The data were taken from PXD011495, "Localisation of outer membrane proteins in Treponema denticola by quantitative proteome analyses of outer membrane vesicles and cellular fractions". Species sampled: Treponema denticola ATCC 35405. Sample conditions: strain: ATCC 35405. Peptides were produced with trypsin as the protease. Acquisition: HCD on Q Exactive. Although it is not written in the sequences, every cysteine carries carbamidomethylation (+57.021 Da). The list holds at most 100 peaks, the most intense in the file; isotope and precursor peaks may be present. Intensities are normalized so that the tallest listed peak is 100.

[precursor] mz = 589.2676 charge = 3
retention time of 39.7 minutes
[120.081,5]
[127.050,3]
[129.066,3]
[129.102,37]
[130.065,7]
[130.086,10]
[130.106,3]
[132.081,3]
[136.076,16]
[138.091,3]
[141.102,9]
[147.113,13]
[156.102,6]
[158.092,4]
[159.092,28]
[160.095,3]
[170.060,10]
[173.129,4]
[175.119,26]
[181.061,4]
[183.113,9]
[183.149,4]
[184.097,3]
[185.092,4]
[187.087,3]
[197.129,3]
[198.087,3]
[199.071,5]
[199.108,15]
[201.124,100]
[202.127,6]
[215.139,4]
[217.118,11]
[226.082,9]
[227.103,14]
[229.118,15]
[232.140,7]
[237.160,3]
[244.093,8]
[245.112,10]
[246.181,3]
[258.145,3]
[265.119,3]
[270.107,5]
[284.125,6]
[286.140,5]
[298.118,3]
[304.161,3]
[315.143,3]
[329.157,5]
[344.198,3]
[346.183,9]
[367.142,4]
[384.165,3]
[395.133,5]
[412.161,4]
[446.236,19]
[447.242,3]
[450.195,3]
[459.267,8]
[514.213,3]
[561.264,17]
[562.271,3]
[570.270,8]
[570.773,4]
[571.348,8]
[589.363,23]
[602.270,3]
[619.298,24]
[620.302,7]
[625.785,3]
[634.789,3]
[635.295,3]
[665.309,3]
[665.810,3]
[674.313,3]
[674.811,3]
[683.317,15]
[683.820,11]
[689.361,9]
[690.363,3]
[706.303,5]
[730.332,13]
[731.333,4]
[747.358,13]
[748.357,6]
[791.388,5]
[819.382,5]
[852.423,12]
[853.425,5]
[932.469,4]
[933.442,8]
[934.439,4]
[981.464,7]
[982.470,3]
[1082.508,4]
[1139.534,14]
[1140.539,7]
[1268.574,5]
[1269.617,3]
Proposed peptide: DLGDPEGTEYKDAAER
Probability: 0.99
PTMs: none; Molecular formula: C73H112N20O31; Calculated mass: 1764.7802 Da; Precursor error: +0.4 ppm; Bond coverage: 13 of 15; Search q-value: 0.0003; From protein: Bifunctional purine biosynthesis protein PurH (purH, Q73LG8); Location: 390-405; Precursor neutral mass: 1764.781 Da
Annotation:
m/z 175.119: y1
m/z 304.161: y2
m/z 446.236: y4
m/z 561.264: y5
m/z 689.361: y6
m/z 852.423: y7
m/z 981.464: y8
m/z 1082.508: y9
m/z 1139.534: y10
m/z 570.270: y10++
m/z 1268.574: y11
m/z 634.789: y11++
m/z 683.317: y12++
m/z 229.118: b2
m/z 286.140: b3
m/z 158.092: y1-NH3
m/z 625.785: y11-H2O++
m/z 674.313: y12-H2O++
m/z 201.124: a2
m/z 258.145: a3
m/z 270.107: GDP internal
m/z 284.125: PEG internal
m/z 514.213: PEGTE internal
m/z 136.076: imm(Y)
m/z 202.127: a2 13C
m/z 447.242: y4 13C
m/z 562.271: y5 13C
m/z 570.773: y10++ 13C
m/z 635.295: y11++ 13C
m/z 674.811: y12-H2O++ 13C
m/z 683.820: y12++ 13C
m/z 690.363: y6 13C
m/z 853.425: y7 13C
m/z 982.470: y8 13C
m/z 1140.539: y10 13C